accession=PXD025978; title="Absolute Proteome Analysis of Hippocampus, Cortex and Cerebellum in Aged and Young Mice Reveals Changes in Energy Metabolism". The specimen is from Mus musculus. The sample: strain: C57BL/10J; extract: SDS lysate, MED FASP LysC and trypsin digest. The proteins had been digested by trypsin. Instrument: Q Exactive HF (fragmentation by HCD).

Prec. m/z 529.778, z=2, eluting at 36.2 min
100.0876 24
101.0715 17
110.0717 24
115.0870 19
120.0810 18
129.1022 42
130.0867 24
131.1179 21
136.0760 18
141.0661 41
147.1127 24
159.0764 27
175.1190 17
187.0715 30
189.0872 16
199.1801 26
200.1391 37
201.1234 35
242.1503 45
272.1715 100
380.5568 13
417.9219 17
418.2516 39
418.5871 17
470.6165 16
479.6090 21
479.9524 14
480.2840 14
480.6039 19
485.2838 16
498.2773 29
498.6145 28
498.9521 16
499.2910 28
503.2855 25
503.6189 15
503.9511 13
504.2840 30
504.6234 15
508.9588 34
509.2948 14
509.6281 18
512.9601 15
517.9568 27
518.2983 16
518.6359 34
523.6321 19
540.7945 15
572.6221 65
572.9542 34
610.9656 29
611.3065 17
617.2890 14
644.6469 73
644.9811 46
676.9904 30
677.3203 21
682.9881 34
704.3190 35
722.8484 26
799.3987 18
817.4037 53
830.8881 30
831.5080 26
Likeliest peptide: LQLSGPSDNK
Estimated confidence: probable
Chemical formula: C44H75N13O17; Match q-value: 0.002; Protein: Protein FAM171A2 (Fam171a2, A2A699); Location: 354-363; Protein's organism: Mus musculus; Observed mass: 1057.541 Da; Residues whose order the peaks leave open: L1-Q2, P6-N9
Ions assigned: y8 at 817.4037, b2 at 242.1503, y1-H2O at 129.1022, y7 at 704.3190, b5 at 499.2910, y1 at 147.1127, y1-NH3 at 130.0867, y8-H2O at 799.3987, immonium Q at 101.0715, y6 at 617.2890